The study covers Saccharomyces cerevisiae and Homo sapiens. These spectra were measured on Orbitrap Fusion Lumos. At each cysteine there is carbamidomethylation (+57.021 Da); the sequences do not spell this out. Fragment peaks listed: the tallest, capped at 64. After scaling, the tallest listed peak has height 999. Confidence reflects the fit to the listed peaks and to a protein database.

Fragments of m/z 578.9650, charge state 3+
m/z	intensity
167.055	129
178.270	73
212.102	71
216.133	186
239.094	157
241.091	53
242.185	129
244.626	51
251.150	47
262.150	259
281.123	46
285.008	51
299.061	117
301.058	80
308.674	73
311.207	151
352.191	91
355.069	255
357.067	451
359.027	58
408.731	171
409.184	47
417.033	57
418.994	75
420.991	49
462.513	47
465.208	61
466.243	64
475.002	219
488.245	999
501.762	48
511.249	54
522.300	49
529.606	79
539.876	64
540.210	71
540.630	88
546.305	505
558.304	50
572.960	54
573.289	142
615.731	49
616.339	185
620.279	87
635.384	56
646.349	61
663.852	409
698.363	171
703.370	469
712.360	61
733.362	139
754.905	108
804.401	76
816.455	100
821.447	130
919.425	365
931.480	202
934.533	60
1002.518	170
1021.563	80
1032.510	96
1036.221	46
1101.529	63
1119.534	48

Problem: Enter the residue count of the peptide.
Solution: 15 residues long.

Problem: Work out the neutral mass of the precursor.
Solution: The value is 1733.873 Da, the product of (m/z − 1.00728) and 3.

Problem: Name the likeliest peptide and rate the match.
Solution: {"KLS[+79.9663]PNIADISKPESR": "very high, 99%"}

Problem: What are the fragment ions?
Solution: y2 at 262.150; y4 at 488.245; y4^2 at 244.626; y5 at 616.339; y5^2 at 308.674; y6 at 703.370; y6^2 at 352.191; y7 at 816.455; y7^2 at 408.731; y8 at 931.480; y8^2 at 466.243; y9 at 1002.518; y9^2 at 501.762; y10^2 at 558.304; y12^2 at 663.852; b2 at 242.185; b3 at 409.184; b5 at 620.279; b6 at 733.362; b7 at 804.401; b8 at 919.425; b9 at 1032.510; b10 at 1119.534; y13-H3PO4^2 at 698.363; y14-H3PO4^2 at 754.905; b3-H3PO4 at 311.207; b5-H3PO4 at 522.300; b6-H3PO4 at 635.384; b8-H3PO4 at 821.447; b9-H3PO4 at 934.533; b10-H3PO4 at 1021.563; b10-H2O at 1101.529; p-H3PO4^3 at 546.305; p-H2O^3 at 572.960; p-NH3^3 at 573.289; internal PN at 212.102; internal SK at 216.133; internal PNIAD at 511.249

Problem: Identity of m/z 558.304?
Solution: The ion y10^2 gives the peak at m/z 558.304; it corresponds to the last 10 residues (IADISKPESR), charge 2+.

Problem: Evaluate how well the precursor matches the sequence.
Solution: Calc. m/z 578.9644, error +1.1 ppm.

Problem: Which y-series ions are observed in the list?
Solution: y2, y4, y5, y6, y7, y8, y9, y10 and y12.

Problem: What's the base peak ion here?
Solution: The ion y4 accounts for m/z 488.245: the last 4 residues (PESR), charge 1+.